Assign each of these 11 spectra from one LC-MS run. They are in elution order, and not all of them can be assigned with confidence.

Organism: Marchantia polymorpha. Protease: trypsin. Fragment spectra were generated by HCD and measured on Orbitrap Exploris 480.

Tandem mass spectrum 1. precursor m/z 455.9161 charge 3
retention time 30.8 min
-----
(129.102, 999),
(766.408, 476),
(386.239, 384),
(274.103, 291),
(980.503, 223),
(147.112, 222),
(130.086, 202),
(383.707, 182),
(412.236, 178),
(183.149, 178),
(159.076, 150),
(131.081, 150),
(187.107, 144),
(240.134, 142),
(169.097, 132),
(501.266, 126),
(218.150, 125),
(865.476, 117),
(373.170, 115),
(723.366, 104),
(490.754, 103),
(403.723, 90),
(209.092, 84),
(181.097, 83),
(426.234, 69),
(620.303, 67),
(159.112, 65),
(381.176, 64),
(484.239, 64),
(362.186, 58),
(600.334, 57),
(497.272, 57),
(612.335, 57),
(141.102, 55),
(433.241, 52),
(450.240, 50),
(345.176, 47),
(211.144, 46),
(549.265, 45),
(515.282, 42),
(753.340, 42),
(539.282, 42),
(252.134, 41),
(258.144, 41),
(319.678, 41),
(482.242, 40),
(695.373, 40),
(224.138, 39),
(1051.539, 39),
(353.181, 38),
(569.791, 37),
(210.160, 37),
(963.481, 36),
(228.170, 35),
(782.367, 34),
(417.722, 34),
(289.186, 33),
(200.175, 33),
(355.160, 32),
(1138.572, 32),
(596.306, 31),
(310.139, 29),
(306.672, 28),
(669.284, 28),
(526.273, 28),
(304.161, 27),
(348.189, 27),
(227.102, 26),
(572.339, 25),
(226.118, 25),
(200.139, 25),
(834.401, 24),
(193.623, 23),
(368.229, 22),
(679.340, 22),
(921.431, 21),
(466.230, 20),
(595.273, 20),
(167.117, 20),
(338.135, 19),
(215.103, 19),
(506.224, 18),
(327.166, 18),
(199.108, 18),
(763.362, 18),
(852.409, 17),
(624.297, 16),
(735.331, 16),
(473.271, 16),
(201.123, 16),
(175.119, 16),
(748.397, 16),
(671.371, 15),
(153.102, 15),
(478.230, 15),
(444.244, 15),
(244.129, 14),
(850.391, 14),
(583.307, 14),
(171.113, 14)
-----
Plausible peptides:
1) KVSADVAT[Dehydrated]PEPAAK	fairly confident
Formula: C60H100N16O20
Backbone bonds with an ion: 12 of 13
Neutral mass: 1364.726 Da
Assigned peaks:
m/z 129.102: y1-H2O
m/z 766.408: y8
m/z 386.239: b4
m/z 274.103: internal-SAD
m/z 980.503: b10
m/z 147.112: y1
m/z 130.086: y1-NH3
m/z 383.707: y8(2+)
m/z 159.076: internal-SA
m/z 131.081: internal-SA-CO
m/z 187.107: internal-VS
m/z 240.134: internal-PAA
m/z 169.097: internal-PA
m/z 501.266: b5
m/z 218.150: y2
m/z 865.476: y9
m/z 373.170: internal-VSAD
m/z 490.754: b10(2+)
m/z 209.092: internal-PE-H2O
m/z 181.097: internal-T[Dehydrated]P
m/z 426.234: b9(2+)
m/z 159.112: internal-VS-CO
m/z 381.176: internal-AT[Dehydrated]PE
m/z 484.239: b5-NH3
m/z 600.334: b6
m/z 497.272: y5-H2O
m/z 612.335: y6
m/z 141.102: internal-PA-CO
m/z 433.241: y9(2+)
m/z 450.240: precursor-NH3(3+)
m/z 211.144: b2-NH3
m/z 515.282: y5
m/z 539.282: b11(2+)
m/z 252.134: internal-AT[Dehydrated]P
m/z 258.144: y5(2+)
m/z 482.242: b10-NH3(2+)
m/z 695.373: y7
m/z 1051.539: y11
m/z 569.791: y12(2+)
m/z 210.160: b2-H2O
m/z 963.481: b10-NH3
m/z 228.170: b2
m/z 417.722: b9-NH3(2+)
m/z 289.186: y3
m/z 200.175: a2
m/z 1138.572: y12
m/z 310.139: internal-T[Dehydrated]PE
m/z 306.672: y6(2+)
m/z 526.273: y11(2+)
m/z 348.189: y7(2+)
m/z 227.102: internal-PE
m/z 572.339: a6
m/z 200.139: y2-H2O
m/z 193.623: b4(2+)
m/z 368.229: b4-H2O
m/z 466.230: internal-PEPAA
m/z 215.103: internal-DV
m/z 199.108: internal-PE-CO
m/z 473.271: a5
m/z 201.123: y2-NH3
m/z 748.397: y8-H2O
m/z 671.371: b7
m/z 153.102: internal-T[Dehydrated]P-CO
m/z 583.307: b6-NH3
m/z 171.113: internal-VA

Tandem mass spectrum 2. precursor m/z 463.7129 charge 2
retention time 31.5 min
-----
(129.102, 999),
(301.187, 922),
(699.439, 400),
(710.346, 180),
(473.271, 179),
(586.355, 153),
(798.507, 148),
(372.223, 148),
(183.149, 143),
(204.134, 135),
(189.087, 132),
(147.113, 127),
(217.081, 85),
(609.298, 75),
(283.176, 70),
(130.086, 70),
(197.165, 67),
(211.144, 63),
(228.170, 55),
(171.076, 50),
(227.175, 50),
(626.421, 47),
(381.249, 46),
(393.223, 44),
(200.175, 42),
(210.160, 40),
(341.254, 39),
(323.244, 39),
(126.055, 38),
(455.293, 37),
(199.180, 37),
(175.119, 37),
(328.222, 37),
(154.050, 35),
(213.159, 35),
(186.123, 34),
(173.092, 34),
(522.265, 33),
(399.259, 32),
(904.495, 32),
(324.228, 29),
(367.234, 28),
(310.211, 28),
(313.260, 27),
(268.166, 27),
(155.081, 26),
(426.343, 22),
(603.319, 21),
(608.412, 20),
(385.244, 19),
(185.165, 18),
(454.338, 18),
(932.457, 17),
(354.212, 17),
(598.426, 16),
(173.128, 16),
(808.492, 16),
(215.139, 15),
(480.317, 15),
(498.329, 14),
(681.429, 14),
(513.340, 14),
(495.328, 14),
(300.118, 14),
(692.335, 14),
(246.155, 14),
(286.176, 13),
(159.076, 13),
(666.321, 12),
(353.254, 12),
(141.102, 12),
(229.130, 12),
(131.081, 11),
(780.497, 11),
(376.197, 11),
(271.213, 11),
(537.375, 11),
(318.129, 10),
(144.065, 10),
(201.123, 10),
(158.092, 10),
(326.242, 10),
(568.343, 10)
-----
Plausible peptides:
1) SETSEFAR	fairly confident
Formula: C38H59N11O16
Backbone bonds with an ion: 6 of 7
Neutral mass: 925.411 Da
Cleavage: one end was not made by the enzyme
Assigned peaks:
m/z 710.346: y6
m/z 189.087: a2
m/z 217.081: b2
m/z 609.298: y5
m/z 393.223: y3
m/z 175.119: y1
m/z 522.265: y4
m/z 300.118: b3-H2O
m/z 692.335: y6-H2O
m/z 246.155: y2
m/z 229.130: y2-NH3
m/z 376.197: y3-NH3
m/z 318.129: b3
m/z 158.092: y1-NH3

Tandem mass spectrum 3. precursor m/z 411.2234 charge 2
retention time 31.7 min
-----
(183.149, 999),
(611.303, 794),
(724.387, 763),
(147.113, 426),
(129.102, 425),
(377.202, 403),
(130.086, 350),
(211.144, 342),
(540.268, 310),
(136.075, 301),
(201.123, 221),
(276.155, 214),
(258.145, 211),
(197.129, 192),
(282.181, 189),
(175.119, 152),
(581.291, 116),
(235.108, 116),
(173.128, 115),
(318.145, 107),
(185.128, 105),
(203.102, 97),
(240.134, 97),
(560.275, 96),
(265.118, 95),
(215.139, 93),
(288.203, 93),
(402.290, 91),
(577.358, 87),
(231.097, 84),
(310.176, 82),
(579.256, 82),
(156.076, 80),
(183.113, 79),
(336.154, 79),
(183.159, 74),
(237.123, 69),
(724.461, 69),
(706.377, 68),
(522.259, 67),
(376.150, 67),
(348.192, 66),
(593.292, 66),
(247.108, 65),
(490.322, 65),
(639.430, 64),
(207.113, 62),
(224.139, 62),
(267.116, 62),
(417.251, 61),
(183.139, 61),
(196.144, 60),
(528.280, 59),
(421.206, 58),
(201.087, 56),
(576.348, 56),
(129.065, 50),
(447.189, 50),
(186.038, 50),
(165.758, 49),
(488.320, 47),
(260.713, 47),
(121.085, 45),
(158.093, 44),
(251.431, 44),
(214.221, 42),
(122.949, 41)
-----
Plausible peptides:
1) PLAYTEK	confident
Formula: C38H60N8O12
Backbone bonds with an ion: 6 of 6
Neutral mass: 820.432 Da
Assigned peaks:
m/z 183.149: a2
m/z 611.303: y5
m/z 724.387: y6
m/z 147.113: y1
m/z 129.102: y1-H2O
m/z 377.202: y3
m/z 130.086: y1-NH3
m/z 211.144: b2
m/z 540.268: y4
m/z 136.075: Y immonium
m/z 276.155: y2
m/z 258.145: y2-H2O
m/z 282.181: b3
m/z 235.108: internal-AY
m/z 318.145: internal-AYT-H2O
m/z 185.128: internal-LA
m/z 203.102: internal-TE-CO
m/z 265.118: internal-YT
m/z 231.097: internal-TE
m/z 336.154: internal-AYT
m/z 237.123: internal-YT-CO
m/z 706.377: y6-H2O
m/z 522.259: y4-H2O
m/z 348.192: internal-LAY
m/z 593.292: y5-H2O
m/z 247.108: internal-YT-H2O
m/z 207.113: internal-AY-CO
m/z 528.280: b5-H2O

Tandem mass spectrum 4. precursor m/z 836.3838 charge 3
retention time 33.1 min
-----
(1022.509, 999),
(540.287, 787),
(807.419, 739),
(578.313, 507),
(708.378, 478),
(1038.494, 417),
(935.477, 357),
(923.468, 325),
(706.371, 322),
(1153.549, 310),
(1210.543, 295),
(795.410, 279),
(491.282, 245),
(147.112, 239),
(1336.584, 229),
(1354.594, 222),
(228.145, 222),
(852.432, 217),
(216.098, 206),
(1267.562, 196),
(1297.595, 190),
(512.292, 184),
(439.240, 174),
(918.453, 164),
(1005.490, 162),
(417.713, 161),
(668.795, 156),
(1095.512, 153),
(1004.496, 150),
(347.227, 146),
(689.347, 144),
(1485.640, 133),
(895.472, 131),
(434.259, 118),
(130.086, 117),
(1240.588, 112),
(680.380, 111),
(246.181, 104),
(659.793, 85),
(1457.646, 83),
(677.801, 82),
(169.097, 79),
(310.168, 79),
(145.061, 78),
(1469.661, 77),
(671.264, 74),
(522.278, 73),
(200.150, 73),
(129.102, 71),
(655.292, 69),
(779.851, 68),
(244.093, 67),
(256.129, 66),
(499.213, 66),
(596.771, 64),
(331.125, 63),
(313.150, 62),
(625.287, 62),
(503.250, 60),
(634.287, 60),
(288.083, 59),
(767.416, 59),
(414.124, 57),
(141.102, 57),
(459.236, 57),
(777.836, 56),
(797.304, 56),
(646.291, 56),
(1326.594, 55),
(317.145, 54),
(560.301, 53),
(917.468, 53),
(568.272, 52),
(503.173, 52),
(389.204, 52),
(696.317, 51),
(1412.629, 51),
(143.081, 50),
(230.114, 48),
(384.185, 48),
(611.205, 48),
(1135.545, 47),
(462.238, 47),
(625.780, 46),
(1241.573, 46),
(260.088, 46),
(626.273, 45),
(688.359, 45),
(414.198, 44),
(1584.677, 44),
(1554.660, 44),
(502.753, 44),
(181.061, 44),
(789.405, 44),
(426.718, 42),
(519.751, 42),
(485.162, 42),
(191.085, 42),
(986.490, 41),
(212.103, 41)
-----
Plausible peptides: none found
Neutral mass: 2506.130 Da

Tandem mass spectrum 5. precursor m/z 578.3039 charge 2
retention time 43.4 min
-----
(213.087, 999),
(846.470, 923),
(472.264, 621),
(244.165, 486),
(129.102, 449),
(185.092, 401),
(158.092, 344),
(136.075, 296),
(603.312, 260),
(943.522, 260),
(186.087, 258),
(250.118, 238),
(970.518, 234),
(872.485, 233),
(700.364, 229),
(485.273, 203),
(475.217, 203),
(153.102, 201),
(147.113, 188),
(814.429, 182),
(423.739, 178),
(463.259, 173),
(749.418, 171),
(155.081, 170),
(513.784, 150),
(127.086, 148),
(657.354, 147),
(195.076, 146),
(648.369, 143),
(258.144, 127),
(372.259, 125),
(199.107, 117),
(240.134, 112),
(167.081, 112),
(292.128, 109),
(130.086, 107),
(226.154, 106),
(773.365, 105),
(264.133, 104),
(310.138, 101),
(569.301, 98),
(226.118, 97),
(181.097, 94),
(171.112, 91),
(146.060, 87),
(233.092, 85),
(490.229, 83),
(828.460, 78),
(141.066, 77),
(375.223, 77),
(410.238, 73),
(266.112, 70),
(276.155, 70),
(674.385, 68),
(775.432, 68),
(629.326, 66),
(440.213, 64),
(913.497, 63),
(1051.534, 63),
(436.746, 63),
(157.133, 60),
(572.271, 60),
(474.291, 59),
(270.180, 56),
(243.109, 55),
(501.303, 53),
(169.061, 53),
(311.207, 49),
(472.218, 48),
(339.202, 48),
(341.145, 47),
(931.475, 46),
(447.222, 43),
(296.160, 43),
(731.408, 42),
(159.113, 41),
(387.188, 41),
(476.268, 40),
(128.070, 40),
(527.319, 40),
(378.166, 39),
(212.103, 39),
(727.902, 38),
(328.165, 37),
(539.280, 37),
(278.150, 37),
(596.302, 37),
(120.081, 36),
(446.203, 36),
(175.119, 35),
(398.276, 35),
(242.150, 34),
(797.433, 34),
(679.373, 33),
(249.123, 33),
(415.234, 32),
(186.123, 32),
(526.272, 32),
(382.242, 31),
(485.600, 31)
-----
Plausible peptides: none found
Neutral mass: 1154.593 Da

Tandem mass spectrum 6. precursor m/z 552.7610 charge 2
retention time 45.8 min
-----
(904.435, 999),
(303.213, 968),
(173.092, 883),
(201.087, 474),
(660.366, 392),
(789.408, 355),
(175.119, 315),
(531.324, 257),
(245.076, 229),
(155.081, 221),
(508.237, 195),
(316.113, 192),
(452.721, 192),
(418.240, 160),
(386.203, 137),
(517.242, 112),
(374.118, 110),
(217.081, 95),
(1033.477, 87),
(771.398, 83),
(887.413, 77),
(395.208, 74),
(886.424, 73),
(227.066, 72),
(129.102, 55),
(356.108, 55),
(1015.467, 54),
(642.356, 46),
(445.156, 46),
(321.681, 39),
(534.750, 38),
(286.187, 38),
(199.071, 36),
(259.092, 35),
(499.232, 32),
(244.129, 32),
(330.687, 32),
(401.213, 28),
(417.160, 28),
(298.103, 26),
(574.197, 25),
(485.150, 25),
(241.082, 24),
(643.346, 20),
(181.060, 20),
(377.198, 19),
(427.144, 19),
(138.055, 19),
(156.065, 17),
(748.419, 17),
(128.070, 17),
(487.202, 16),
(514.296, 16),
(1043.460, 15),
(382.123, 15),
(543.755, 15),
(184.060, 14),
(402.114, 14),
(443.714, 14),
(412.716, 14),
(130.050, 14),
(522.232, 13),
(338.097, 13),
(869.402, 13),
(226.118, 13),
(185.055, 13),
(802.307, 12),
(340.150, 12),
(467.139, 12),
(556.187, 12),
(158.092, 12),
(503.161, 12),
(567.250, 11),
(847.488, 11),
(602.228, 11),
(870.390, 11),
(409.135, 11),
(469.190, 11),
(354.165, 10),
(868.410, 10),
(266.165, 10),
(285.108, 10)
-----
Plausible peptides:
1) AEDEELDKR	confident
Formula: C44H73N13O20
Backbone bonds with an ion: 8 of 8
Neutral mass: 1103.507 Da
Cleavage: one end was not made by the enzyme
Assigned peaks:
m/z 904.435: y7
m/z 303.213: y2
m/z 173.092: a2
m/z 201.087: b2
m/z 660.366: y5
m/z 789.408: y6
m/z 175.119: y1
m/z 531.324: y4
m/z 245.076: internal-ED
m/z 508.237: y8-H2O(2+)
m/z 316.113: b3
m/z 452.721: y7(2+)
m/z 418.240: y3
m/z 386.203: y6-H2O(2+)
m/z 517.242: y8(2+)
m/z 374.118: internal-EDE
m/z 217.081: internal-ED-CO
m/z 1033.477: y8
m/z 771.398: y6-H2O
m/z 887.413: y7-NH3
m/z 395.208: y6(2+)
m/z 886.424: y7-H2O
m/z 227.066: internal-ED-H2O
m/z 356.108: internal-EDE-H2O
m/z 1015.467: y8-H2O
m/z 642.356: y5-H2O
m/z 445.156: b4
m/z 321.681: y5-H2O(2+)
m/z 286.187: y2-NH3
m/z 259.092: internal-EE
m/z 244.129: internal-DK
m/z 330.687: y5(2+)
m/z 401.213: y3-NH3
m/z 417.160: a4
m/z 298.103: b3-H2O
m/z 574.197: b5
m/z 241.082: internal-EE-H2O
m/z 427.144: b4-H2O
m/z 487.202: internal-DEEL
m/z 514.296: y4-NH3
m/z 543.755: precursor-H2O(2+)
m/z 443.714: y7-H2O(2+)
m/z 802.307: b7
m/z 556.187: b5-H2O
m/z 158.092: y1-NH3
m/z 503.161: internal-EDEE
m/z 266.165: y4(2+)

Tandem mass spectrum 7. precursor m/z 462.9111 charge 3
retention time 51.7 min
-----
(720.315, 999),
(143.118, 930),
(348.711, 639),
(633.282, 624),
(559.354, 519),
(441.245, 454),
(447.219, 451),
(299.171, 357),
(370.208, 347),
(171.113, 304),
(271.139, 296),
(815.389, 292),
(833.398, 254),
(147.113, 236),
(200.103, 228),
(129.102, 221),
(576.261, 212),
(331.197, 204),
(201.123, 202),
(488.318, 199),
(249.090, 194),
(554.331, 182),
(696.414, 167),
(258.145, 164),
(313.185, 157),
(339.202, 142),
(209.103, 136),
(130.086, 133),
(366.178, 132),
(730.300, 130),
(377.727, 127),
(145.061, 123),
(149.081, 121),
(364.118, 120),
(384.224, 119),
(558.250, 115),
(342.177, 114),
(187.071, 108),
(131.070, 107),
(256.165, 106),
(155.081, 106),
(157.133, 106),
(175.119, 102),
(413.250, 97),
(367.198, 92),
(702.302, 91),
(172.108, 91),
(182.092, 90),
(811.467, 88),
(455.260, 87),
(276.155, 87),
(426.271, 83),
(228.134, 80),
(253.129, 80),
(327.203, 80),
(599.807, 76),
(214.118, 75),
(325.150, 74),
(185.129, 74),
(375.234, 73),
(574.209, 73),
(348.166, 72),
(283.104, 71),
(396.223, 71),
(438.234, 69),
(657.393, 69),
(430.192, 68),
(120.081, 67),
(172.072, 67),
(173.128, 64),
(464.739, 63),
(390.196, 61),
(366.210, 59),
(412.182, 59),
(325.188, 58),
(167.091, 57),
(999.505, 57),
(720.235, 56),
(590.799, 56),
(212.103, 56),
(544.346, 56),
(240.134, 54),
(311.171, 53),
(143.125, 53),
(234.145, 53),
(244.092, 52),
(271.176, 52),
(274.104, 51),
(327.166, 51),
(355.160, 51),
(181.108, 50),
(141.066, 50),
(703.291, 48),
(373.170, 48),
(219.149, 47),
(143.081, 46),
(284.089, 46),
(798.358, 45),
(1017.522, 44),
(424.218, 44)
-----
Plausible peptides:
1) AVQAAILSGEGNEK	confident
Formula: C58H99N17O22
Backbone bonds with an ion: 12 of 13
Neutral mass: 1385.711 Da
Cleavage: one end was not made by the enzyme
Assigned peaks:
m/z 720.315: y7
m/z 143.118: a2
m/z 633.282: y6
m/z 441.245: b5
m/z 447.219: y4
m/z 299.171: b3
m/z 370.208: b4
m/z 171.113: b2
m/z 271.139: internal-QAA
m/z 815.389: y8-H2O
m/z 833.398: y8
m/z 147.113: y1
m/z 200.103: internal-QA
m/z 129.102: y1-H2O
m/z 576.261: y5
m/z 201.123: internal-LS
m/z 554.331: b6
m/z 258.145: y2-H2O
m/z 130.086: y1-NH3
m/z 145.061: internal-SG
m/z 384.224: internal-QAAI
m/z 558.250: y5-H2O
m/z 187.071: internal-GE
m/z 256.165: internal-AAI
m/z 157.133: internal-AI-CO
m/z 413.250: a5
m/z 702.302: y7-H2O
m/z 172.108: internal-QA-CO
m/z 811.467: b9
m/z 276.155: y2
m/z 228.134: internal-VQ
m/z 599.807: y12-H2O(2+)
m/z 185.129: internal-AI
m/z 430.192: y4-NH3
m/z 172.072: internal-GN
m/z 173.128: internal-LS-CO
m/z 464.739: y9-H2O(2+)
m/z 390.196: y3
m/z 999.505: y10-H2O
m/z 244.092: internal-NE
m/z 271.176: a3
m/z 274.104: internal-SGE
m/z 703.291: y7-NH3
m/z 373.170: y3-NH3
m/z 143.081: internal-AA
m/z 1017.522: y10
m/z 424.218: b5-NH3

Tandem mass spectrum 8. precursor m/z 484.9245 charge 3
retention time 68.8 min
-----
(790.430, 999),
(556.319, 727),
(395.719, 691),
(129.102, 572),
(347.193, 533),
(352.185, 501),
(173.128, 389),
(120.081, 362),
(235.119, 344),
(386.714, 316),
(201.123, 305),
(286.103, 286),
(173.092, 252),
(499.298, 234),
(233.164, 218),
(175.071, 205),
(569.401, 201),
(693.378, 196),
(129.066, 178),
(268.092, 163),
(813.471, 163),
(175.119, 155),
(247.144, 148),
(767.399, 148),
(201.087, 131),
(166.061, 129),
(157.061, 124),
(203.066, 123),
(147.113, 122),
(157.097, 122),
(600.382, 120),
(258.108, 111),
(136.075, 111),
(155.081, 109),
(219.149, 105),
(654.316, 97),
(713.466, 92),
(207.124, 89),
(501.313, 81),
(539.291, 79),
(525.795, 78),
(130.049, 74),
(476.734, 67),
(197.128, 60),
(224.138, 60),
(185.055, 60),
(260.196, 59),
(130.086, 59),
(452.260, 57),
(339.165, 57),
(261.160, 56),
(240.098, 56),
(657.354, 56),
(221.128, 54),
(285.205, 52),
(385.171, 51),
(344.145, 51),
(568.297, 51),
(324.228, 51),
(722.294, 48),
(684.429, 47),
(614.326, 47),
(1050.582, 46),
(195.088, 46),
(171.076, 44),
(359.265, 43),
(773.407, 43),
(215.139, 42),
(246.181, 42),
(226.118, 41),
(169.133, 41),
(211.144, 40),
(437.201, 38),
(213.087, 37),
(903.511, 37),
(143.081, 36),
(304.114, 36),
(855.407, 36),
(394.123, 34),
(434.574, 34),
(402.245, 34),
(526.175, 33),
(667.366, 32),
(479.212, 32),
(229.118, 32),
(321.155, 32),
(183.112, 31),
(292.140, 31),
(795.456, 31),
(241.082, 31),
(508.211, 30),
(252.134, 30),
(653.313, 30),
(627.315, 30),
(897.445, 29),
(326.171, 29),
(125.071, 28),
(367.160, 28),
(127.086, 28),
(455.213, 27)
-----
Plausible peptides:
1) N[Deamidated]STVFIPHGPGAVR	confident
Formula: C65H101N19O19
Backbone bonds with an ion: 10 of 13
Neutral mass: 1451.752 Da
Assigned peaks:
m/z 790.430: y8
m/z 556.319: y6
m/z 395.719: y8(2+)
m/z 347.193: y7(2+)
m/z 173.128: internal-TV-CO
m/z 120.081: F immonium
m/z 235.119: internal-PH
m/z 201.123: internal-TV
m/z 286.103: b3-H2O
m/z 499.298: y5
m/z 233.164: internal-FI-CO
m/z 175.071: a2
m/z 693.378: y7
m/z 129.066: internal-GA
m/z 175.119: y1
m/z 247.144: internal-VF
m/z 203.066: b2
m/z 155.081: internal-GP
m/z 219.149: internal-VF-CO
m/z 207.124: internal-PH-CO
m/z 539.291: y6-NH3
m/z 525.795: y10(2+)
m/z 185.055: b2-H2O
m/z 452.260: y9(2+)
m/z 261.160: internal-FI
m/z 385.171: b4-H2O
m/z 1050.582: y10
m/z 195.088: internal-HG
m/z 773.407: y8-NH3
m/z 226.118: internal-PGA
m/z 211.144: internal-IP
m/z 903.511: y9
m/z 304.114: b3
m/z 402.245: y4
m/z 183.112: internal-TV-H2O
m/z 292.140: internal-PHG
m/z 897.445: b8
m/z 127.086: internal-GP-CO

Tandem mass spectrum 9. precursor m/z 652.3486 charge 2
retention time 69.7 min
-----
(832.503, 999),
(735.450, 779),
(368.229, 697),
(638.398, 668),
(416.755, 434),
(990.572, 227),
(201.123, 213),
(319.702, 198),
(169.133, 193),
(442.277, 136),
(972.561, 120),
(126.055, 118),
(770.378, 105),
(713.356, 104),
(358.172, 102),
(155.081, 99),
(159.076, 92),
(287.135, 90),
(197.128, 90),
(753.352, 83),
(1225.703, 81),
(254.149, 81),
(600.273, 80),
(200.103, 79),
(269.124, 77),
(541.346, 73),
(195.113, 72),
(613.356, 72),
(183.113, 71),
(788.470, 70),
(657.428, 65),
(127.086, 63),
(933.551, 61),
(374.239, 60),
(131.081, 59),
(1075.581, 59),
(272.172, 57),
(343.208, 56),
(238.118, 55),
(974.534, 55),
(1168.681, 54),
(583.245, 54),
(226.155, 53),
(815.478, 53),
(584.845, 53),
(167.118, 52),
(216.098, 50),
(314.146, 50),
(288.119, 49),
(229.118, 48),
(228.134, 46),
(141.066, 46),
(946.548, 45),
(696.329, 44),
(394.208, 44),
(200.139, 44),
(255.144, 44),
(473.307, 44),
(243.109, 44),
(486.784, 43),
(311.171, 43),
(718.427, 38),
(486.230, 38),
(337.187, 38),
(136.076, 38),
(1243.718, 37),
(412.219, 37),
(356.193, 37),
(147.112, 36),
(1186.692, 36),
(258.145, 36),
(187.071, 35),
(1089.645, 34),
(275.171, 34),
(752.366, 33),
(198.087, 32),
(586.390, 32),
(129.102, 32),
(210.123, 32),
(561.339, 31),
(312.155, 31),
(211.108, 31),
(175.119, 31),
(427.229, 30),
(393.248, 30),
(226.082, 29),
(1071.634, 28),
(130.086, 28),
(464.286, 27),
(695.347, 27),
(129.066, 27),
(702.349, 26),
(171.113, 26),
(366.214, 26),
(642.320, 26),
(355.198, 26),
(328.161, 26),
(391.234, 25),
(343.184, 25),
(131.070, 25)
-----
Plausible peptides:
1) EVTGEMALVVQK	fairly confident
Formula: C56H98N14O19S
Backbone bonds with an ion: 9 of 11
Neutral mass: 1302.683 Da
Cleavage: one end was not made by the enzyme
Assigned peaks:
m/z 201.123: a2
m/z 788.470: y7
m/z 657.428: y6
m/z 374.239: y3
m/z 1075.581: y10
m/z 974.534: y9
m/z 229.118: b2
m/z 473.307: y4
m/z 147.112: y1
m/z 258.145: y2-NH3
m/z 275.171: y2
m/z 586.390: y5
m/z 129.102: y1-H2O
m/z 312.155: b3-H2O
m/z 211.108: b2-H2O
m/z 130.086: y1-NH3

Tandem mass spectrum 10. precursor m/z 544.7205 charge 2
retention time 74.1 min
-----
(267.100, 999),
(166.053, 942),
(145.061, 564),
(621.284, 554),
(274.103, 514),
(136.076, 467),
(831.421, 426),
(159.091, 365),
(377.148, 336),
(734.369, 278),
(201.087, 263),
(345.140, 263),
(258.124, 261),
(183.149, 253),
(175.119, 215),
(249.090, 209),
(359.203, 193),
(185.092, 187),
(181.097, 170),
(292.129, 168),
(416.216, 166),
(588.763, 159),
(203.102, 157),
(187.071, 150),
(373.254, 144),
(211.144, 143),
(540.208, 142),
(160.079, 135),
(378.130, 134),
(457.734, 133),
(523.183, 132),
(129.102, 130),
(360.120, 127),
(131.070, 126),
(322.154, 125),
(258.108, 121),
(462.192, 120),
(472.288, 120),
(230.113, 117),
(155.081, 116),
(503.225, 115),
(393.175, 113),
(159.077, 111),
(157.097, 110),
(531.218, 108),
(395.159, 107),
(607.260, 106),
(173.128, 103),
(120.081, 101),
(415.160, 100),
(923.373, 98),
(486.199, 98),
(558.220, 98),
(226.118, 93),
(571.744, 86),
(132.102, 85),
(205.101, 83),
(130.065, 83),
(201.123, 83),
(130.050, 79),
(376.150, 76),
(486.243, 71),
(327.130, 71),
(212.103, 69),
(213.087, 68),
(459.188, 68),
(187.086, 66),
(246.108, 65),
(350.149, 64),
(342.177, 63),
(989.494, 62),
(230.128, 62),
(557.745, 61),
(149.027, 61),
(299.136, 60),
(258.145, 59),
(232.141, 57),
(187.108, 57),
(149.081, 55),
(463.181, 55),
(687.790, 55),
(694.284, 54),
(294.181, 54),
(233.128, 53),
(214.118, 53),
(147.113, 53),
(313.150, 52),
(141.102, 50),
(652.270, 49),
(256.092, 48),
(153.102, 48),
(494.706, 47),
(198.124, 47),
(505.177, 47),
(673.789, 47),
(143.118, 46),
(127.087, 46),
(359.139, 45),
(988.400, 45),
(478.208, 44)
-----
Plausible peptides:
1) SGEAWYQTM[Oxidation]	confident
Formula: C47H65N11O17S
Backbone bonds with an ion: 7 of 8
Neutral mass: 1087.426 Da
Cleavage: one end was not made by the enzyme
Assigned peaks:
m/z 267.100: y2
m/z 166.053: y1
m/z 145.061: b2
m/z 274.103: b3
m/z 136.076: Y immonium
m/z 159.091: W immonium
m/z 377.148: y3-H2O
m/z 345.140: b4
m/z 249.090: y2-H2O
m/z 203.102: y2-CH4SO
m/z 540.208: y4-H2O
m/z 378.130: y3-NH3
m/z 258.108: internal-GEA
m/z 503.225: a5
m/z 393.175: internal-YQT
m/z 531.218: b5
m/z 395.159: y3
m/z 558.220: y4
m/z 327.130: b4-H2O
m/z 246.108: a3
m/z 694.284: b6
m/z 256.092: b3-H2O
m/z 478.208: internal-WYQ

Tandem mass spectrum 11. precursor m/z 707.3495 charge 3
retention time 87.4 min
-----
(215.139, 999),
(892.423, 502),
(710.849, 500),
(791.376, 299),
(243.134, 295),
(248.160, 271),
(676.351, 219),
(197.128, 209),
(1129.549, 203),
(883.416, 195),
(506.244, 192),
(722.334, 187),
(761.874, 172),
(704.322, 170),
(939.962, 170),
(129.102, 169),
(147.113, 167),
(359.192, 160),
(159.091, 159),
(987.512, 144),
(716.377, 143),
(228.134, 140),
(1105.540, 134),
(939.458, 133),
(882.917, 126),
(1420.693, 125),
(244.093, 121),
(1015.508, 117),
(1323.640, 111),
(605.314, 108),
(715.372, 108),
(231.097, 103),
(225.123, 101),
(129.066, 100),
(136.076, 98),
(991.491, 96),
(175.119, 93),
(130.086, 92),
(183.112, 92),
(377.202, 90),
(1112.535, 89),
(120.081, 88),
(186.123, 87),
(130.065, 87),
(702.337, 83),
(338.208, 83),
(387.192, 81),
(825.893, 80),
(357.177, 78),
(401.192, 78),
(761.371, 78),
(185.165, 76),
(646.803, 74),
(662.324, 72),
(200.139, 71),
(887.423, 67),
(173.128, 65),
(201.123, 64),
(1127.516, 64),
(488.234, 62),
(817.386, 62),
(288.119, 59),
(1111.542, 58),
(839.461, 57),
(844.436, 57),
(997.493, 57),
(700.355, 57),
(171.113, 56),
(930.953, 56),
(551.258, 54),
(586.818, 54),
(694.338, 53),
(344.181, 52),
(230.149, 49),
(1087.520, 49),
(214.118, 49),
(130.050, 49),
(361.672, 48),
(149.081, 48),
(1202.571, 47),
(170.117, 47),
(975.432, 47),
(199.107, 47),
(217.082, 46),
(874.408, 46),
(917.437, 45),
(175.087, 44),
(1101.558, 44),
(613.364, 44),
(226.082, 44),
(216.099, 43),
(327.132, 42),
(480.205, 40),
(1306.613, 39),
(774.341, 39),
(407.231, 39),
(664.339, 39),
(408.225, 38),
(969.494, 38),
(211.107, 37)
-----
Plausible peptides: none found
Neutral mass: 2119.027 Da